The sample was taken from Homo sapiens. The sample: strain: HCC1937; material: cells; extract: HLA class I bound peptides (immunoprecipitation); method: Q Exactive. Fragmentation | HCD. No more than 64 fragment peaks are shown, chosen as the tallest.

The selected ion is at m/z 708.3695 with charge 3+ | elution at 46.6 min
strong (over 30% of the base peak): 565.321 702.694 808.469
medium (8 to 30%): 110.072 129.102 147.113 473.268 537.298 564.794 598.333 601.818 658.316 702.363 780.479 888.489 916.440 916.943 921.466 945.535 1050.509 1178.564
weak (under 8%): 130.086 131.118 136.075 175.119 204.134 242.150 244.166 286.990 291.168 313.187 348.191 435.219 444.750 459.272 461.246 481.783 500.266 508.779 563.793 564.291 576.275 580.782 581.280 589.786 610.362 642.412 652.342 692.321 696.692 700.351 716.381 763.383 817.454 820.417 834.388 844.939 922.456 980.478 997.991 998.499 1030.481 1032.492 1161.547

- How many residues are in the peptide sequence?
  Residues: 19.

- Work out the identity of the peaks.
  y1 (147.11) | y2 (204.13) | y3 (291.17) | y4 (348.19) | y5 (435.22) | y7 (692.32) | y8 (820.42) | y9 (921.47) | y10 (1050.51) | y11 (1178.56) | y11 2+ (589.79) | y12 2+ (658.32) | y14 2+ (763.38) | b5 (598.33) | b7 (808.47) | b8 (945.54) | b8 2+ (473.27) | b9 2+ (537.30) | b10 2+ (601.82) | b11 2+ (652.34) | b14 2+ (844.94) | y1-H2O (129.10) | y1-NH3 (130.09) | y10-H2O (1032.49) | y11-NH3 (1161.55) | y11-H2O 2+ (580.78) | y11-NH3 2+ (581.28) | b18-NH3 2+ (980.48) | a7 (780.48) | prec-H2O 3+ (702.36) | prec-NH3 3+ (702.69) | imm. H (110.07)

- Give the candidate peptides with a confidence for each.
  RQEALPLHQETKQESGSGK (secure)

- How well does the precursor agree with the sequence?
  Against the calculated m/z of 708.3662, the error is +4.7 ppm.

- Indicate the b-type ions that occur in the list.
  b5, b7, b8, b9, b10, b11 and b14.

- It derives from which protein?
  Kinectin (KTN1, Q86UP2), residues 190 to 208.